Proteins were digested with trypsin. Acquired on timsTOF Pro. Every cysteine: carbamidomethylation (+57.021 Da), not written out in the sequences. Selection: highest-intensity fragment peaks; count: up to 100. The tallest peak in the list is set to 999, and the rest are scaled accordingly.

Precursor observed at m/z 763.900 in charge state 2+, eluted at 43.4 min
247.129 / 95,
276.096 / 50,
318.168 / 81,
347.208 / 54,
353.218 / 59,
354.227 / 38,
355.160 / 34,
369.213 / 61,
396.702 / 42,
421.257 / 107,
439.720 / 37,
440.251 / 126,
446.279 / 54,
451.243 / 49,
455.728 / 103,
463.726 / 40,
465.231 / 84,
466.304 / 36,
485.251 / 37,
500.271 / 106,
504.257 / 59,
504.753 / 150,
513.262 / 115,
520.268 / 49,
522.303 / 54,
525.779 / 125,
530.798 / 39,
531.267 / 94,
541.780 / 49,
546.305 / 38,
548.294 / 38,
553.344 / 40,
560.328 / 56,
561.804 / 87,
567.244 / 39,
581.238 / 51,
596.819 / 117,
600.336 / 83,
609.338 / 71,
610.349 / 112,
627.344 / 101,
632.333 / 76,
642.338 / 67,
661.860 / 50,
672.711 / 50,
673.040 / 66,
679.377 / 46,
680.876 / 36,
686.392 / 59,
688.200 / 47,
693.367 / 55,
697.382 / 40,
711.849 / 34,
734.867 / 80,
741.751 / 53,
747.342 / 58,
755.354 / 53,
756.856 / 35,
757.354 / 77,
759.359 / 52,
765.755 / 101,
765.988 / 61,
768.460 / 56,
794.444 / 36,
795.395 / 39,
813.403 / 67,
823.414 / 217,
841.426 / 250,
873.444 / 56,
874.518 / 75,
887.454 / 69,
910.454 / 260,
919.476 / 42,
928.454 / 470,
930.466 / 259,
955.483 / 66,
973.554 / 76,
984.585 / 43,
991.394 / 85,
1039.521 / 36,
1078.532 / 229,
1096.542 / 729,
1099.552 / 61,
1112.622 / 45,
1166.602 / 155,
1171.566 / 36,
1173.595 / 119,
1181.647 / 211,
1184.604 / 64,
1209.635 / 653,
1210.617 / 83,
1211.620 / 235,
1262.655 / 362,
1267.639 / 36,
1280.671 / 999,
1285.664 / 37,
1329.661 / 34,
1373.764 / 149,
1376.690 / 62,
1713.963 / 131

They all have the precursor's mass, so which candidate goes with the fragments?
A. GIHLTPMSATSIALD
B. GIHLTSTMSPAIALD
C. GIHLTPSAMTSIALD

B: GIHLTSTMSPAIALD.

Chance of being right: 0.99
Fragment matches:
- y2 +LD, 247.129
- y3 +A, 318.168
- b4, 421.257
- b5 +T, 522.303
- b6 +S, 609.338
- b8 +TM, 841.426
- b9 +S, 928.454
- b10(2+) +P, 513.262
- b11 +A, 1096.542
- b12 +I, 1209.635
- b13 +A, 1280.671
- b14(2+) +L, 697.382
- b8-18, 823.414
- b9-18, 910.454
- b9-18(2+), 455.728
- b10-18(2+), 504.257
- b11-18, 1078.532
- b13-18, 1262.655
- internal-PAIA, 353.218
- internal-SPAI, 369.213
- internal-PAIAL, 466.304